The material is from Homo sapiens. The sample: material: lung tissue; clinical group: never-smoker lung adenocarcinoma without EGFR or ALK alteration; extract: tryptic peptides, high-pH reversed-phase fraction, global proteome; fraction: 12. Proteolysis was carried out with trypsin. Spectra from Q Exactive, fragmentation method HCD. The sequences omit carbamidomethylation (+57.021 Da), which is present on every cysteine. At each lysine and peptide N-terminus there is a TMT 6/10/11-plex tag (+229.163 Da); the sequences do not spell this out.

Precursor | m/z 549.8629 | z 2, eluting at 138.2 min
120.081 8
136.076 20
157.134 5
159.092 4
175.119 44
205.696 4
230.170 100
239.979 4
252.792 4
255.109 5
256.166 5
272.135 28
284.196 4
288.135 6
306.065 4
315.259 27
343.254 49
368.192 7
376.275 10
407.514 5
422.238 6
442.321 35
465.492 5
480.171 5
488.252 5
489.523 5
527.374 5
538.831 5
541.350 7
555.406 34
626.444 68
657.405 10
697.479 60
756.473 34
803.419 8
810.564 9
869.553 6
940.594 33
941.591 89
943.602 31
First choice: LVLAALNR 0.99
Modified residues: only the fixed ones; Formula: C47[13C]4H92N13[15N]O12; Calculated mass: 1097.7124 Da; Source protein: Leucine-rich repeat serine/threonine-protein kinase 2 (LRRK2, Q5S007); Location: 545-552; Taxon: Homo sapiens; Neutral mass: 1097.711 Da
Peak assignments: 230.170 whole tag, 626.444 b4, 697.479 b5, 343.254 b1, 175.119 y1, 442.321 b2, 756.473 y7, 555.406 b3, 272.135 y2-NH3, 315.259 a1, 657.405 y6, 810.564 b6, 541.350 parent-NH3++, 256.166 internal LAA, 284.196 internal VLA